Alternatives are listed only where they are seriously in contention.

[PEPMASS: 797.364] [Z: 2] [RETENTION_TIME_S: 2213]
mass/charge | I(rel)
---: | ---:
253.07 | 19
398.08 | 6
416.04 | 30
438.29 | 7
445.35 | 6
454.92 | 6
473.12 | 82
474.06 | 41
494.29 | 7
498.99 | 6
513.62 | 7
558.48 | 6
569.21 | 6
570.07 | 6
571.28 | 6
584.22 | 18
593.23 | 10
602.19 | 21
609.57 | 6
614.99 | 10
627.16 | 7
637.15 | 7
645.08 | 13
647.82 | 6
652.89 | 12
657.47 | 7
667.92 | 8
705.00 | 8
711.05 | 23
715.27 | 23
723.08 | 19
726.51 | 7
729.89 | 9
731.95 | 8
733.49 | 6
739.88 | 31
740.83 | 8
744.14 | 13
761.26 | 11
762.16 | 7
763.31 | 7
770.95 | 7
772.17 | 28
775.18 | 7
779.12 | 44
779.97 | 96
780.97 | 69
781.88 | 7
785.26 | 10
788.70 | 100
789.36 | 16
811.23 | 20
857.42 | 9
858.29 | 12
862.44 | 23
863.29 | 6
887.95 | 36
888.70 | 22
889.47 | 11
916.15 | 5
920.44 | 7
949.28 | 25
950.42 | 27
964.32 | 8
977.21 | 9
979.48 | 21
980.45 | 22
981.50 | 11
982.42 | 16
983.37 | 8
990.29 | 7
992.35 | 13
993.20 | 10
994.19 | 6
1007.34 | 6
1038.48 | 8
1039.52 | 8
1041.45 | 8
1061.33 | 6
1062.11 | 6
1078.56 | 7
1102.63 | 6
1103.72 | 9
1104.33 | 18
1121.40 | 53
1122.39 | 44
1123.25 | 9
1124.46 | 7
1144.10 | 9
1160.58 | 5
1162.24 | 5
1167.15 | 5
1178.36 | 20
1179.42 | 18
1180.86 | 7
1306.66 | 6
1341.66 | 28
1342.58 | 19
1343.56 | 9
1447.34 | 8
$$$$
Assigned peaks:
473.12 y4
602.19 y5 +E
715.27 y6 +L
862.44 y7 +F
949.28 y8 +S
1178.36 y10 +TQ
1341.66 y11 +Y
739.88 y12 2+ +H
253.07 b2 +DH
416.04 b3 +Y
645.08 b5 +TQ
992.35 b8 +SFL
1121.40 b9 +E
584.22 y5-H2O
398.08 b3-H2O
627.16 b5-H2O
1104.33 b9-NH3
964.32 a8
788.70 p-H2O 2+
863.29 y7 iso1
993.20 b8 iso1
1122.39 b9 iso1
1179.42 y10 iso1
1342.58 y11 iso1
Assignment: DHYTQSFLEPNDK
Certainty: almost certain
Calculated monoisotopic mass: 1592.7107 Da | Bond coverage: 8 of 12 | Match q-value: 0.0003 | Precursor neutral mass: 1592.713 Da | Order not fixed by the main ion series: T4-Q5, P10-K13

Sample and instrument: Protease: trypsin. Fragmentation used: CID. The fragment scans are low resolution (about ±0.5 m/z).